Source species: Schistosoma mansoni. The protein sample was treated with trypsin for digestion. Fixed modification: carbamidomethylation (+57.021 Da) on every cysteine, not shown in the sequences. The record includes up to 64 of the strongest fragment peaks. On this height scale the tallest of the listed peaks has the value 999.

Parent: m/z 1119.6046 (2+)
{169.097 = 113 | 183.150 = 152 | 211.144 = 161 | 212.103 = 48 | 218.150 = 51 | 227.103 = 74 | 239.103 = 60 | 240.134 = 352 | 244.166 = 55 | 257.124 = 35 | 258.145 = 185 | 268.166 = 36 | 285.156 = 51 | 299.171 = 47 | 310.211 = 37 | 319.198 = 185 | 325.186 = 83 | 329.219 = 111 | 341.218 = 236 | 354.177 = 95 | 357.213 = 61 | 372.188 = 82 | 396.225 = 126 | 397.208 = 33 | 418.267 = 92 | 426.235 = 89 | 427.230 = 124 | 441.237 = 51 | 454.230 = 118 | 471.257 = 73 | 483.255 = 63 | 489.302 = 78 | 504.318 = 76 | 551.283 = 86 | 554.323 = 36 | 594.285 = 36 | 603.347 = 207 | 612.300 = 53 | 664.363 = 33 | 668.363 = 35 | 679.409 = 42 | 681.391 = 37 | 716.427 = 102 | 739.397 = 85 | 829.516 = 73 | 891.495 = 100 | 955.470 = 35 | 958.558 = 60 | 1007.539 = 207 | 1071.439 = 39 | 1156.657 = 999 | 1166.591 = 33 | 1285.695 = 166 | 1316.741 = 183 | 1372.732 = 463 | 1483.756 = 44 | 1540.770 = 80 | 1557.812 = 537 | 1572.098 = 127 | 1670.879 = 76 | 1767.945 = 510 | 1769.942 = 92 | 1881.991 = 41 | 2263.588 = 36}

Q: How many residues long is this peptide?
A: Number of residues: 22.

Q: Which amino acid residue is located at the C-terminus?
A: Residue: lysine (K).

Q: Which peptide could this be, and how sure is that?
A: VSAVNPLGQSEPTELLNAVTAK [0.99]

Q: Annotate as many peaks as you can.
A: 169.10 is b2-H2O | 183.15 is int PL-CO | 211.14 is int PL | 212.10 is int NP | 218.15 is y2 | 227.10 is int EP | 240.13 is b3-H2O | 258.15 is b3 | 268.17 is int PLG | 285.16 is int AVN | 299.17 is int LGQ | 319.20 is y3 | 325.19 is int NPL | 329.22 is a4 | 341.22 is int LLN | 357.21 is b4 | 372.19 is int SAVN | 396.23 is int PLGQ | 418.27 is y4 | 441.24 is int PTEL | 454.23 is b5-NH3 | 471.26 is b5 | 483.26 is int PLGQS | 489.30 is y5 | 551.28 is b6-NH3 | 554.32 is int PTELL | 603.35 is y6 | 612.30 is int PLGQSE | 664.36 is b7-NH3 | 668.36 is int PTELLN | 681.39 is b7 | 716.43 is y7 | 829.52 is y8 | 958.56 is y9 | 1156.66 is y11 | 1285.70 is y12 | 1372.73 is y13 | 1483.76 is y14-NH3 | 1557.81 is y15 | 1767.95 is y17 | 1881.99 is y18

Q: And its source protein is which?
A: non-specific serine/threonine protein kinase (A0A5K4ELN3), residues 3761 to 3782 (not unique: other genes encoding it, 1).

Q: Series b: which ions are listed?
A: b3, b4, b5 and b7.